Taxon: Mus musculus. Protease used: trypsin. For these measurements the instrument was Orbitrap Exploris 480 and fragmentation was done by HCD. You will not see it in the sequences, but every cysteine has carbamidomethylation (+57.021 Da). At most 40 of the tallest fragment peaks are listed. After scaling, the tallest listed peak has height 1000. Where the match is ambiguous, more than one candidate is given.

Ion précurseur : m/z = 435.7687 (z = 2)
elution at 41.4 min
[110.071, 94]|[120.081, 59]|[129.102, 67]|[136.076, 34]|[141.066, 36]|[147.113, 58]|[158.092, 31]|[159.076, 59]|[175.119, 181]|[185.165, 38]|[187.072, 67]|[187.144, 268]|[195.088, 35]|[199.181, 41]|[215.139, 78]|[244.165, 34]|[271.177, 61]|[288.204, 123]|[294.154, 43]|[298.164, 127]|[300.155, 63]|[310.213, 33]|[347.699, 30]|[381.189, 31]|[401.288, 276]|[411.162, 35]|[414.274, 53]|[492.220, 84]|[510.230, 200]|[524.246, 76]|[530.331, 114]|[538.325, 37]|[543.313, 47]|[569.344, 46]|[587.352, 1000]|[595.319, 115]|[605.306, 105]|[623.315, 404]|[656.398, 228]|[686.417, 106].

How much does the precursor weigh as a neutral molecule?
That works out to 869.523 Da: (m/z − 1.00728) × 2.

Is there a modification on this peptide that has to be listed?
No, none.

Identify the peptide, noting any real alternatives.
#1 TLLEGPLK, 98%

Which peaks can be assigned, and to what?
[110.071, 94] ?|[120.081, 59] ?|[129.102, 67] y1-H2O|[136.076, 34] ?|[141.066, 36] ?|[147.113, 58] y1|[158.092, 31] ?|[159.076, 59] ?|[175.119, 181] ?|[185.165, 38] ?|[187.072, 67] ?|[187.144, 268] a2|[195.088, 35] ?|[199.181, 41] ?|[215.139, 78] b2|[244.165, 34] ?|[271.177, 61] ?|[288.204, 123] ?|[294.154, 43] ?|[298.164, 127] ?|[300.155, 63] ?|[310.213, 33] b3-H2O|[347.699, 30] ?|[381.189, 31] ?|[401.288, 276] ?|[411.162, 35] ?|[414.274, 53] y4|[492.220, 84] ?|[510.230, 200] ?|[524.246, 76] ?|[530.331, 114] ?|[538.325, 37] ?|[543.313, 47] y5|[569.344, 46] ?|[587.352, 1000] ?|[595.319, 115] ?|[605.306, 105] ?|[623.315, 404] ?|[656.398, 228] y6|[686.417, 106] ?.

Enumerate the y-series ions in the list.
y1, y4, y5 and y6.